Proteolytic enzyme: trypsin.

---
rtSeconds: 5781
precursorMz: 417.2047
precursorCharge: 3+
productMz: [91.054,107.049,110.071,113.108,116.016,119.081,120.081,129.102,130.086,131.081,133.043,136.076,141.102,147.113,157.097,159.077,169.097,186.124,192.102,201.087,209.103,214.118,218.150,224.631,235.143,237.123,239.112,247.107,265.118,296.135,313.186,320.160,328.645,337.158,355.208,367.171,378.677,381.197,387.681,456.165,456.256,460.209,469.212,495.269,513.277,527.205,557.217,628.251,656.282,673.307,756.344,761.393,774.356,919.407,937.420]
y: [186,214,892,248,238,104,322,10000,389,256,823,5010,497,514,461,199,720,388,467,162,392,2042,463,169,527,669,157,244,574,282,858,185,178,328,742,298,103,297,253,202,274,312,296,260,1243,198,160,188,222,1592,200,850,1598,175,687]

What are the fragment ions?
y1 +K (147.113), y2 +A (218.150), y3 +H (355.208), y4 +T (456.256), y5 +G (513.277), y6 +C(+57.02) (673.307), y6^2+ (337.158), y7 +T (774.356), y7^2+ (387.681), y8 +Y (937.420), y8^2+ (469.212), b1 +(+57.02)-V (157.097), b2 +G (214.118), b3 +V (313.186), y1-17 (130.086), y5-18 (495.269), y6-17 (656.282), y6-17^2+ (328.645), y7-18 (756.344), y7-18^2+ (378.677), y8-18 (919.407), y8-18^2+ (460.209), a1 (129.102), a2 (186.124), internal-GT-28 (131.081), internal-GT (159.077), internal-HA (209.103), internal-YT-28 (237.123), internal-TH (239.112), internal-YT-18 (247.107), internal-YT (265.118), internal-GTH (296.135), internal-GVY (320.160), internal-GTHA (367.171), internal-C(+57.02)GTH (456.165), immonium H (110.071), immonium C(cam) (133.043), immonium Y (136.076)

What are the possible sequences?
- (+57.02)-VGVYTC(+57.02)GTHAK, probability 90%